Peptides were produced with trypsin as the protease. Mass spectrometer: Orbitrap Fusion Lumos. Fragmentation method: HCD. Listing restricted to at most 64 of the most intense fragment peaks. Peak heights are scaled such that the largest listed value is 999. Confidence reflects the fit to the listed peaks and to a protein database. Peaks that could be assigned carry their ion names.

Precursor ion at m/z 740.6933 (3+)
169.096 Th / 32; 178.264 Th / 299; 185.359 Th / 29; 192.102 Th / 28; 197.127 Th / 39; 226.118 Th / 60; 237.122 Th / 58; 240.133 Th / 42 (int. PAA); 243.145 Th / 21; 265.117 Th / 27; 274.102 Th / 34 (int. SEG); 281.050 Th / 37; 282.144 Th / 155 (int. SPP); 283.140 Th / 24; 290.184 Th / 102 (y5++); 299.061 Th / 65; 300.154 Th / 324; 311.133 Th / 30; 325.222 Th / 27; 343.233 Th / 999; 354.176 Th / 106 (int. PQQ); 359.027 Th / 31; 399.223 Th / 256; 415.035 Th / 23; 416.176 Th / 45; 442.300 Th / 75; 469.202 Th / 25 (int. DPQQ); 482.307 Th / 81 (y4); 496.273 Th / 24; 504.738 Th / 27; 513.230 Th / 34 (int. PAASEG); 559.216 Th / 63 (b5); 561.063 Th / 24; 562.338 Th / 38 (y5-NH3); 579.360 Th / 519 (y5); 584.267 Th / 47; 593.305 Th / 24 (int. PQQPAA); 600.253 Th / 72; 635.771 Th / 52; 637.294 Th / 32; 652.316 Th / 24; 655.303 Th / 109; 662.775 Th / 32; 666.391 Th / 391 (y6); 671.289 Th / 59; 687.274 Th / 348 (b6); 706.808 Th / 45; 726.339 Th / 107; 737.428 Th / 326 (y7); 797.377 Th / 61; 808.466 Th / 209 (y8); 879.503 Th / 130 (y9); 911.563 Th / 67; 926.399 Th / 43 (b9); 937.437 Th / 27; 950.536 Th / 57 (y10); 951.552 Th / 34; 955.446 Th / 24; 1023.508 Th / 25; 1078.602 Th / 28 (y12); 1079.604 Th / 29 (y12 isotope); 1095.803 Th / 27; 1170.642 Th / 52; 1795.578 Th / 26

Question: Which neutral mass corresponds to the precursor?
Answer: 2219.058 Da. Working: subtract the proton mass 1.00728 from the m/z, then multiply by 3.

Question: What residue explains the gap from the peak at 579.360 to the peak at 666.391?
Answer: It works out to 87.031, which fits serine (S) (residue mass 87.032).

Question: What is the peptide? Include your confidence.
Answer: MSDPQQPAASEGAAAAASPPPLR
Confidence in the match: high, 99%

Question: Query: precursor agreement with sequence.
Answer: Computed m/z 740.6953, giving -2.7 ppm error.

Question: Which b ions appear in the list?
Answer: b5, b6 and b9.

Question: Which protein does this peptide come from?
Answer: Synaptic vesicle membrane protein VAT-1 homolog (VAT1, A0A096P5X1, Papio anubis), residues 35 to 57.

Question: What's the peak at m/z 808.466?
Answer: m/z 808.466 is labelled y8, which refers to the last 8 residues (AASPPPLR), charge 1+.